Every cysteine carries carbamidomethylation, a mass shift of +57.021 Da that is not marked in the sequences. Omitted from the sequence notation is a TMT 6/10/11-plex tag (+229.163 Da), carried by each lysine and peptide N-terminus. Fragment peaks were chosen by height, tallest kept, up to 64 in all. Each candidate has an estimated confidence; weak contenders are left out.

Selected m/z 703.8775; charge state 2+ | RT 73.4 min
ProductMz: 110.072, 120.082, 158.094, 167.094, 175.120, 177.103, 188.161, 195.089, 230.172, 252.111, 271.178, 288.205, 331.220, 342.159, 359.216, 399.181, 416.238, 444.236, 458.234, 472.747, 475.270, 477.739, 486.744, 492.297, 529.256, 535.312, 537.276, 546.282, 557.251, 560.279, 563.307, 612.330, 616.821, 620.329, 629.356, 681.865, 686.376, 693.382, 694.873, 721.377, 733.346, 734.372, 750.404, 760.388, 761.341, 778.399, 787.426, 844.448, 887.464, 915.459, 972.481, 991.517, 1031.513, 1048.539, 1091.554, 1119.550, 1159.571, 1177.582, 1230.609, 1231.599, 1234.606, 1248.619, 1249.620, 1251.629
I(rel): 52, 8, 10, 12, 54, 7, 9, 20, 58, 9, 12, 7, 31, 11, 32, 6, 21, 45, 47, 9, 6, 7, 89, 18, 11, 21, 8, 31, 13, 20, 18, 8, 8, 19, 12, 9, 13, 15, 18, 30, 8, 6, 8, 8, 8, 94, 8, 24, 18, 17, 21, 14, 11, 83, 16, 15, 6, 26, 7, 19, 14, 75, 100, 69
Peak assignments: y1 = 175.120, y2 = 288.205, y4 = 492.297, y5 = 629.356, y6 = 686.376, y7 = 787.426, y8 = 844.448, y9 = 991.517, y10 = 1048.539, b1 = 359.216, b2 = 416.238, b3 = 563.307, b4 = 620.329, b5 = 721.377, b6 = 778.399, b7 = 915.459, b7++ = 458.234, b8 = 972.481, b8++ = 486.744, b9 = 1119.550, b9++ = 560.279, b10++ = 616.821, y1-NH3 = 158.094, y2-NH3 = 271.178, y4-NH3 = 475.270, y5-NH3 = 612.330, y10-NH3 = 1031.513, b6-H2O = 760.388, b8-H2O++ = 477.739, a1 = 331.220, a3 = 535.312, a5 = 693.382, a6 = 750.404, a7 = 887.464, a9 = 1091.554, precursor-H2O++ = 694.873, int GH-CO = 167.094, int GH = 195.089, int GHG = 252.111, int HGF = 342.159, int GHGF = 399.181, imm. H = 110.072, imm. F = 120.082, cleaved tag = 230.172
Hits:
#1 EGFGTGHGFLR [0.99]
Mods: only the fixed ones
Theoretical neutral mass: 1405.7305 Da
Bonds covered: 10 of 10
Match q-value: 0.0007
Protein: Anaerobic ribonucleoside-triphosphate reductase (Dhaf_0351, B8G1P5)
Position in protein: 189-199
Organism: Desulfitobacterium hafniense
Measured neutral mass: 1405.740 Da

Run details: Biological source: Desulfitobacterium hafniense DCB-2. Sample conditions: strain: DCB-2; material: cells; extract: OFF-Gel peptide fraction; fraction: 10. The digest was prepared with trypsin. Tandem mass spectra were obtained on Orbitrap Fusion Lumos by means of HCD fragmentation.